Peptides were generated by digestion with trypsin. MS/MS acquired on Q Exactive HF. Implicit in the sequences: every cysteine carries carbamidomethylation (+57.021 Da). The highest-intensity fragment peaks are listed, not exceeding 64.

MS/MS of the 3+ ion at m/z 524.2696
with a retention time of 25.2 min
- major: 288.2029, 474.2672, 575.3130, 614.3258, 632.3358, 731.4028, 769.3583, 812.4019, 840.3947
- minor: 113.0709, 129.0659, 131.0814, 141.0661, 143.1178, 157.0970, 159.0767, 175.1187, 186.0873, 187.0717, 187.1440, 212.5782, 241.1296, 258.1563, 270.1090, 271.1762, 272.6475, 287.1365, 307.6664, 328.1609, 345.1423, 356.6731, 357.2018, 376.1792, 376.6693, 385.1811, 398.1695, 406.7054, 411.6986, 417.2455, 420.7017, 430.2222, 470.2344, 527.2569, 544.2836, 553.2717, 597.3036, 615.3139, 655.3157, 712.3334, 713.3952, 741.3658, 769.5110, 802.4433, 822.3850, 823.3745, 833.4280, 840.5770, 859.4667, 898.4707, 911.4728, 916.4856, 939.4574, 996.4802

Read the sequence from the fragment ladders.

The precursor ion (m/z 524.2696, charge 3+) has a neutral mass of 1569.787 Da.

The y-ion series, read from the C-terminus, with a start of 19.018 (water plus a proton):
y1 175.1187: +156.1009 = R
y2 288.2029: +113.0842 = L/I
y3 417.2455: +129.0426 = E
y4 474.2672: +57.0217 = G
y5 575.3130: +101.0458 = T
y6 632.3358: +57.0228 = G
y7 731.4028: +99.0670 = V
y8 802.4433: +71.0405 = A
y9 859.4667: +57.0234 = G
y10 916.4856: +57.0189 = G
From the last y ion up to MH+: 654.31 = residues left unassigned

With a proton (1.007) as the starting point, the b ladder from the N-terminus reads:
b2 258.1563: +257.1490 = a gap that fits E + K, or R + T (order open)
b4 470.2344: +212.0781 = a gap that fits D + P (order open)
b5 527.2569: +57.0225 = G
b6 655.3157: +128.0588 = Q
b7 712.3334: +57.0177 = G
b8 769.3583: +57.0249 = G
b9 840.3947: +71.0364 = A
b10 939.4574: +99.0627 = V
b11 996.4802: +57.0228 = G

Partial sequence: [257.1490][212.0781]GQGGAVGTGELR. L = Leu or Ile.

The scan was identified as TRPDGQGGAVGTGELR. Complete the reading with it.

257.1490 Da is TR, whose residues add up to 257.149.
212.0781 Da is PD, whose residues add up to 212.080.
Peptide mass: 1569.786 Da (calculated).

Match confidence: high, 99%
Fragment ions:
* 129.0659 = int GA
* 131.0814 = int GT-28
* 141.0661 = int GT-18
* 157.0970 = int VG
* 159.0767 = int GT
* 175.1187 = y1
* 186.0873 = int GQ
* 187.0717 = int GE
* 241.1296 = b2-17
* 258.1563 = b2
* 270.1090 = int PDG
* 271.1762 = y2-17
* 288.2029 = y2
* 307.6664 = y6-18^2
* 328.1609 = b6^2
* 345.1423 = int GTGE
* 356.6731 = b7^2
* 357.2018 = y7-18^2
* 376.1792 = b8-18^2
* 376.6693 = b8-17^2
* 385.1811 = b8^2
* 398.1695 = int PDGQ
* 411.6986 = b9-18^2
* 417.2455 = y3
* 420.7017 = b9^2
* 470.2344 = b4
* 474.2672 = y4
* 527.2569 = b5
* 575.3130 = y5
* 614.3258 = y6-18
* 615.3139 = y6-17
* 632.3358 = y6
* 655.3157 = b6
* 712.3334 = b7
* 713.3952 = y7-18
* 731.4028 = y7
* 741.3658 = a8
* 769.3583 = b8
* 802.4433 = y8
* 812.4019 = a9
* 822.3850 = b9-18
* 823.3745 = b9-17
* 840.3947 = b9
* 859.4667 = y9
* 898.4707 = y10-18
* 911.4728 = a10
* 916.4856 = y10
* 939.4574 = b10
* 996.4802 = b11